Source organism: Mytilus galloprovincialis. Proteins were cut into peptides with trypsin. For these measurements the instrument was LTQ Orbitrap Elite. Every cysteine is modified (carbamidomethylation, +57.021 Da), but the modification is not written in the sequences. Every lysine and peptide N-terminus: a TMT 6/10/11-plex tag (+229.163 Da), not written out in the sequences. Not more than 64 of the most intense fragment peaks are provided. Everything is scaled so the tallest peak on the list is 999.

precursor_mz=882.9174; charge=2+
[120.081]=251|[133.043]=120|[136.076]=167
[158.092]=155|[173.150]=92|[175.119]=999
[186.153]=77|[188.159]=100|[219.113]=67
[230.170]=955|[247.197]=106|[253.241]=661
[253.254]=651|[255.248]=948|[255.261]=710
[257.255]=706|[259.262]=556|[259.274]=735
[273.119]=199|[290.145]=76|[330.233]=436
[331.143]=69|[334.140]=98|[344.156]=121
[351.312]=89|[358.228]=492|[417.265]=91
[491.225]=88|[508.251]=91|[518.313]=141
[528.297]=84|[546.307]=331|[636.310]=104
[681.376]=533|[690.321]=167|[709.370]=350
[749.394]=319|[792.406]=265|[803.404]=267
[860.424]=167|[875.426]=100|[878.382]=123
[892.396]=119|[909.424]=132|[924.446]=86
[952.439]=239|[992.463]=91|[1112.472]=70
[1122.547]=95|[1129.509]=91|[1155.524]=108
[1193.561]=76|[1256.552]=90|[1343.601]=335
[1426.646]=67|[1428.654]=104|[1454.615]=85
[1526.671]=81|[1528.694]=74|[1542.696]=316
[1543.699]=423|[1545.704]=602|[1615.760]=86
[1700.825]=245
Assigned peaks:
mz,ion
175.119,y1
290.145,y2
508.251,y4
636.310,y6
749.394,y7
909.424,y8
358.228,b1
546.307,b3
709.370,b4
158.092,y1-17
273.119,y2-17
344.156,y3-17
491.225,y4-17
892.396,y8-17
992.463,y9-64
1155.524,y10-64
1343.601,y12-64
528.297,b3-18
792.406,b5-64
952.439,b6-64
1122.547,b8-64
330.233,a1
417.265,a2
518.313,a3
681.376,a4
331.143,int CLG
334.140,int FAD
120.081,immonium F
133.043,immonium C(cam)
136.076,immonium Y
230.170,tag ion
Proposed peptide: QSTYM(ox)CLGAFADR
Confidence: very high, 99%
Mods: oxidation on M5
Monoisotopic mass: 1763.8174 Da
Intensity explained: 46%
Source protein: Vitellogenin (MGAL_10B083961, A0A8B6F3S5)
Protein positions: 487-499
Organism: Mytilus galloprovincialis
Order not shown by the fragments: S2-T3, G8-A9, F10-A11